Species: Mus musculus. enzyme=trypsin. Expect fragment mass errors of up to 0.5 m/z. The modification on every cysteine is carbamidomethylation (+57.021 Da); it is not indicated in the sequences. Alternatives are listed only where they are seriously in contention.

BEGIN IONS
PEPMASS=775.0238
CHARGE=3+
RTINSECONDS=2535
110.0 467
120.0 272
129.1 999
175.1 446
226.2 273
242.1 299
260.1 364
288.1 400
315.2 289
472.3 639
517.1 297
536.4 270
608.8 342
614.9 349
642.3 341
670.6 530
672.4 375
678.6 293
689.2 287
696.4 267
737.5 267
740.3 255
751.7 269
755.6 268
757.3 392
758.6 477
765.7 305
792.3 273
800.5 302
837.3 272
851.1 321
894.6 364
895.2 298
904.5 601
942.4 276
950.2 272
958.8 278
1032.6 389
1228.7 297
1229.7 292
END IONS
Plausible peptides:
* GSDM[+15.9949]ESTQDQPVKMTSLPAER: 99%
Elemental formula: C93H155N27O38S2; Theoretical neutral mass: 2322.0468 Da; Precursor error: +1.2 ppm; Backbone bonds with an ion: 11 of 20; Taxon: Mus musculus; Order taken from the database: G1-D3, Q8-Q10, P11-V12, M14-T15, S16-L17, P18-E20
Marked peaks: 175.1 y1; 242.1 b3-H2O; 260.1 b3; 472.3 y4; 517.1 y9++; 614.9 y11++; 672.4 y6; 800.5 y14++; 851.1 y15++; 894.6 y16++; 904.5 y8; 958.8 y17++; 1032.6 y9 or y18++; 1228.7 y11